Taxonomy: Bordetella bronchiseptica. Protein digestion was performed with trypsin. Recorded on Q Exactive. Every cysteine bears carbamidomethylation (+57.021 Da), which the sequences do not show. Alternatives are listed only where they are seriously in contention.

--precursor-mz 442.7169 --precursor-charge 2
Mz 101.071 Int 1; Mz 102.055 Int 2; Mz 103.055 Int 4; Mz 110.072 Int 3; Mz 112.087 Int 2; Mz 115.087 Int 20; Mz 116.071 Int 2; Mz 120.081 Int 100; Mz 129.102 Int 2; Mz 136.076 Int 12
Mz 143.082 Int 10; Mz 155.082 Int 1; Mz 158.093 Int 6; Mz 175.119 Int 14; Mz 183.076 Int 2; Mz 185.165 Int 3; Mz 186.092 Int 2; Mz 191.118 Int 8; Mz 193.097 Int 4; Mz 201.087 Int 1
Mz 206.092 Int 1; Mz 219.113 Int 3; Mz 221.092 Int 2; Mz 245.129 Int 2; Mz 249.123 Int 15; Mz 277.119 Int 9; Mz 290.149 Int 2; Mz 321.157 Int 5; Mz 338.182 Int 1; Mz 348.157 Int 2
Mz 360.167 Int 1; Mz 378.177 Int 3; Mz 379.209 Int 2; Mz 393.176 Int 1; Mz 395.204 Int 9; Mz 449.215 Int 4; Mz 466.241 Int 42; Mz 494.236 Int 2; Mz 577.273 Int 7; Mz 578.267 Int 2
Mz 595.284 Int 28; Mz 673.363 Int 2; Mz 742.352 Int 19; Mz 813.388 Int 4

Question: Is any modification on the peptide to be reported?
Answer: The answer is no.

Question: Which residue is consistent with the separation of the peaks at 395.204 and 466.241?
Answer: Gap 71.037: alanine (A), residue mass 71.037.

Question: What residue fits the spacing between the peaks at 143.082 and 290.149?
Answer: Spacing 147.067 -> phenylalanine (F), residue mass 147.068.

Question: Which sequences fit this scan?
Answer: AAFEAGYR (99%)

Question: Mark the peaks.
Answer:
mz,ion
102.055,immonium E
112.087,immonium R-NH3
115.087,a2
120.081,immonium F
136.076,immonium Y
143.082,b2
158.093,y1-NH3
175.119,y1
183.076,EA-H2O internal
191.118,AF-CO internal
193.097,GY-CO internal
201.087,EA internal
219.113,AF internal
221.092,GY internal
249.123,FE-CO internal
277.119,FE internal
290.149,b3
321.157,y2-NH3
338.182,y2
348.157,AFE internal
378.177,y3-NH3
395.204,y3
449.215,y4-NH3
466.241,y4
577.273,y5-H2O
595.284,y5
742.352,y6
813.388,y7

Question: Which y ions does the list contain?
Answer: y1, y2, y3, y4, y5, y6 and y7.

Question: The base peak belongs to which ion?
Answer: That's immonium F at m/z 120.081, in other words the immonium ion of phenylalanine.